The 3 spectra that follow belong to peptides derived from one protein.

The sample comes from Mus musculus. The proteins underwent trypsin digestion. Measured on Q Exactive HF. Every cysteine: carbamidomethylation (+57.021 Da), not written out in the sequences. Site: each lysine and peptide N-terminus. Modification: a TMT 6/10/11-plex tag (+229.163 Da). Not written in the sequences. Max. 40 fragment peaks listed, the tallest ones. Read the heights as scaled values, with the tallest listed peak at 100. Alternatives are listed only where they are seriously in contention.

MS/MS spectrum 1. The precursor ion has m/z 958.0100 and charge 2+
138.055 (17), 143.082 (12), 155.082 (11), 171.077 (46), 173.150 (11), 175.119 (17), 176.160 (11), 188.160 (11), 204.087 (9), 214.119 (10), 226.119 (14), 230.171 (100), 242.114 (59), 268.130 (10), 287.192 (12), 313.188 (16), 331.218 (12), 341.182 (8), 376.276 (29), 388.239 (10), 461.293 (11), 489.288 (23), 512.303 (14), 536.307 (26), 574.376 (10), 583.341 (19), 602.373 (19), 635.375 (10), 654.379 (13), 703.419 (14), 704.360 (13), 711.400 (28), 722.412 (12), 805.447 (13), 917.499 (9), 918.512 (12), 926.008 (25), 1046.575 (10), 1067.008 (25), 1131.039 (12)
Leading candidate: TGTLTTNQM[+15.9949]SVCK
Confidence in the match: 0.99
Peak labels: {"intact tag": 230.171, "b(1)": 331.218, "y(1)": 376.276, "b(2)": 388.239, "a(3)": 461.293, "b(3)": 489.288, "y(2)": 536.307, "a(4)": 574.376, "b(4)": 602.373, "y(3)": 635.375, "b(5)": 703.419, "y(4)": 722.412, "y(5)-CH4SO": 805.447, "b(7)": 918.512, "p-CH4SO²⁺": 926.008, "b(8)": 1046.575}

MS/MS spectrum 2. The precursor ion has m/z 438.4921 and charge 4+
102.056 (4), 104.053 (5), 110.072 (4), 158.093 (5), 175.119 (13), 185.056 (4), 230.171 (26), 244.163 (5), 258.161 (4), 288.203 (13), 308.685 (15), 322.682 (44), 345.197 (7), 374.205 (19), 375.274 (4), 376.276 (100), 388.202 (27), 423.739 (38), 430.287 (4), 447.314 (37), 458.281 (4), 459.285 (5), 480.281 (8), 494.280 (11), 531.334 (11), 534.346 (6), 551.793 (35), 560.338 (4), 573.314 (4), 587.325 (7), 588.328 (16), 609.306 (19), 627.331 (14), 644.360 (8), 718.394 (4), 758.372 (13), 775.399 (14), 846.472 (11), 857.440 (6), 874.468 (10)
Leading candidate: REEMVLDDSAK
Confidence in the match: 0.99
Peak labels: {"imm. E": 102.056, "imm. M": 104.053, "intact tag": 230.171, "b(2)²⁺": 258.161, "b(3)²⁺": 322.682, "y(1)": 376.276, "b(4)²⁺": 388.202, "y(2)-NH3": 430.287, "y(2)": 447.314, "b(6)²⁺": 494.280, "y(3)": 534.346, "b(7)²⁺": 551.793, "b(8)²⁺": 609.306, "b(3)-NH3": 627.331, "b(3)": 644.360, "b(4)-NH3": 758.372, "b(4)": 775.399, "a(5)": 846.472, "b(5)-NH3": 857.440, "b(5)": 874.468}

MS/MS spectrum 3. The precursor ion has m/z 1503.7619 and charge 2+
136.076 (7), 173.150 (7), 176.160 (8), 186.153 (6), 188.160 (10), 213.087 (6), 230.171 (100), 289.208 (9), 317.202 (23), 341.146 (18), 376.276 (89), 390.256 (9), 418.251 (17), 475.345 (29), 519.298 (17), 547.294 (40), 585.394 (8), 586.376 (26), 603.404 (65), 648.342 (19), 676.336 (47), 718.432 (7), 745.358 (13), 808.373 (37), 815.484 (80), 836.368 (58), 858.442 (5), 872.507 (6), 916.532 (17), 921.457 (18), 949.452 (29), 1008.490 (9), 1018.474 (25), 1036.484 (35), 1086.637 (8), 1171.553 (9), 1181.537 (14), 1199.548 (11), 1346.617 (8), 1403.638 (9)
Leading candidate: STEECLSYFGVSETTGLTPDQVK
Confidence in the match: 0.99
Peak labels: {"imm. Y": 136.076, "internal PD": 213.087, "intact tag": 230.171, "a(1)": 289.208, "b(1)": 317.202, "internal PDQ": 341.146, "y(1)": 376.276, "a(2)": 390.256, "b(2)": 418.251, "y(2)": 475.345, "a(3)": 519.298, "b(3)": 547.294, "y(3)-H2O": 585.394, "y(3)-NH3": 586.376, "y(3)": 603.404, "a(4)": 648.342, "b(4)": 676.336, "y(4)": 718.432, "a(5)": 808.373, "y(5)": 815.484, "b(5)": 836.368, "y(6)": 916.532, "a(6)": 921.457, "b(6)": 949.452, "a(7)": 1008.490, "b(7)-H2O": 1018.474, "b(7)": 1036.484, "y(8)": 1086.637, "a(8)": 1171.553, "b(8)-H2O": 1181.537, "b(8)": 1199.548, "b(9)": 1346.617, "b(10)": 1403.638}

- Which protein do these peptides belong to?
  Sarcoplasmic/endoplasmic reticulum calcium ATPase 1 (Atp2a1, Q8R429).

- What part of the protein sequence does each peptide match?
  STEECLSYFGVSETTGLTPDQVK (8-30), TGTLTTNQMSVCK (353-365), REEMVLDDSAK (573-583).

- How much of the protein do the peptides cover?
  A total of 47 of 994 residues (5%).